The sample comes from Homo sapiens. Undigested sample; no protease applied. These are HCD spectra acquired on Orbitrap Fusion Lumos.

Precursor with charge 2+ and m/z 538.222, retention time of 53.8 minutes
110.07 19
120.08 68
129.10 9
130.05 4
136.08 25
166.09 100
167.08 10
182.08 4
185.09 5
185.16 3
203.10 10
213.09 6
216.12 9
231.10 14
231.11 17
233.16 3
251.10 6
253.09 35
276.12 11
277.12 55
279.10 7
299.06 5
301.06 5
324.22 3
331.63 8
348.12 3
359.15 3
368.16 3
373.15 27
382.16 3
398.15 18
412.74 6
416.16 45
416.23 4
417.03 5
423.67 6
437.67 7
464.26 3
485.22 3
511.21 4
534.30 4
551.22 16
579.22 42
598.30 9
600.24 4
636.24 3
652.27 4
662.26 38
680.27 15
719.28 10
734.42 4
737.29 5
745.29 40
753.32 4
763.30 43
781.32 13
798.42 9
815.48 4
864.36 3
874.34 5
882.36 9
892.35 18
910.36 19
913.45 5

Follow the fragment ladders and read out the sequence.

The precursor has m/z 538.222 and charge 2+, which gives a neutral mass of 1074.429 Da.

Take a proton (1.007) as the start and read the b series from the N-terminus:
b2 253.09: +252.08 = a gap that fits D + H (order open)
b3 416.16: +163.07 = Y
b4 579.22: +163.06 = Y
b5 680.27: +101.05 = T
b6 781.32: +101.05 = T
b7 910.36: +129.04 = E
Interval from the last b ion to the full peptide (MH+ less H2O): 147.07 = F

The steps fix (252.08 Da)YYTTEF, where a mass stands for residues that they leave open.

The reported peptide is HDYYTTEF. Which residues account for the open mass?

252.08 = HD (calculated 252.086)
Whole peptide: calculated 1074.429 Da, measured 1074.429.

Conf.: confident
Peak assignments:
166.09 y1
253.09 b2
416.16 b3
579.22 b4
680.27 b5
781.32 b6
910.36 b7
277.12 y2-H2O
398.15 b3-H2O
662.26 b5-H2O
331.63 b5-H2O^2
763.30 b6-H2O
382.16 b6-H2O^2
892.35 b7-H2O
551.22 a4
652.27 a5
753.32 a6
882.36 a7
185.09 int. TT-H2O
203.10 int. TT
213.09 int. TE-H2O
231.10 int. TE
251.10 int. DY-CO
279.10 int. DY
110.07 imm H
120.08 imm F
136.08 imm Y